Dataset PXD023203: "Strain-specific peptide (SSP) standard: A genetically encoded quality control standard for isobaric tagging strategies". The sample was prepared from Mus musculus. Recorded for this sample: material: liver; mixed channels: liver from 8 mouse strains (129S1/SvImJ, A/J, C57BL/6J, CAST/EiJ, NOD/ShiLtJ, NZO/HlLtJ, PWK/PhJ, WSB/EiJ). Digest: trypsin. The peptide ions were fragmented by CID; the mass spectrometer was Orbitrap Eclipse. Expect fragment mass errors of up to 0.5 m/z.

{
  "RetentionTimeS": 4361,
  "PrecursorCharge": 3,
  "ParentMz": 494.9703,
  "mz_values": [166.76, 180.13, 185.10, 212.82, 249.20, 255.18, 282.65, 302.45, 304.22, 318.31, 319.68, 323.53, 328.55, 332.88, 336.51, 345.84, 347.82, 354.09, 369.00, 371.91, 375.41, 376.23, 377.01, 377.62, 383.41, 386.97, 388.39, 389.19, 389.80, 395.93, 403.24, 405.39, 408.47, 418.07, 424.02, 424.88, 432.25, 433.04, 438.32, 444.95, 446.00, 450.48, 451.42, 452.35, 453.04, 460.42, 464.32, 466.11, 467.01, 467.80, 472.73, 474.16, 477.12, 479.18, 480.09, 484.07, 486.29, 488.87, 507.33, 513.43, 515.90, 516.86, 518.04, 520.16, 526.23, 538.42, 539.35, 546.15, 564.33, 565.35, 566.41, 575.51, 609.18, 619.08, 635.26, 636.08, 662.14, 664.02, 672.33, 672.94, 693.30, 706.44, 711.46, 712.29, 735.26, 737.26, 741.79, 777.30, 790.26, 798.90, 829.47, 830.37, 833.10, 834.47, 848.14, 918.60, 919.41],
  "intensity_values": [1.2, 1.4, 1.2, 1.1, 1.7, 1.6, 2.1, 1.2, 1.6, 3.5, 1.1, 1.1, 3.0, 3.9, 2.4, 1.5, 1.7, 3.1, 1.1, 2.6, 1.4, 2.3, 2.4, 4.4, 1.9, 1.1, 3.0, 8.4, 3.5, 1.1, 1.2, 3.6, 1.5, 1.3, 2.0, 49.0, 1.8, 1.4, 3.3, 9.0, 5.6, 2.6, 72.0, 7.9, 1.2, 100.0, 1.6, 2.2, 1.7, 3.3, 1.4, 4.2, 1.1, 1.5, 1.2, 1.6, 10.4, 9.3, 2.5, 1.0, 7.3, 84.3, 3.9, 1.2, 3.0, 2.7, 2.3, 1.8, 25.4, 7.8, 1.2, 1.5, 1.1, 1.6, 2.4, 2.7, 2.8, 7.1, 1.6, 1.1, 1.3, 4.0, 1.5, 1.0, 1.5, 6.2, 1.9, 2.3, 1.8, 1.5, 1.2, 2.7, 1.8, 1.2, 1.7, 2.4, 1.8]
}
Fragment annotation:
451.42  y(1)
564.33  y(2)
635.26  y(3)
706.44  y(4)
777.30  b(4)
389.19  b(4)++
424.88  b(5)++
460.42  b(6)++
516.86  b(7)++
830.37  b(5)-H2O
488.87  parent-H2O+++
452.35  y(1) isotope
Possible sequences:
1. (tmtpro)-QC(cam)ALAALK(tmtpro) (probable, 85%)
Mods: a TMTpro tag on the N-terminus, carbamidomethylation on C2 and a TMTpro tag on K8 | Molecular formula: C53[13C]14H117N13[15N]4O17S | Theoretical neutral mass: 1481.8885 Da | Mass error: +0.4 ppm | Explained intensity: 64% | Bond coverage: 4 of 7 | Stretches of unproven order: Q1-L4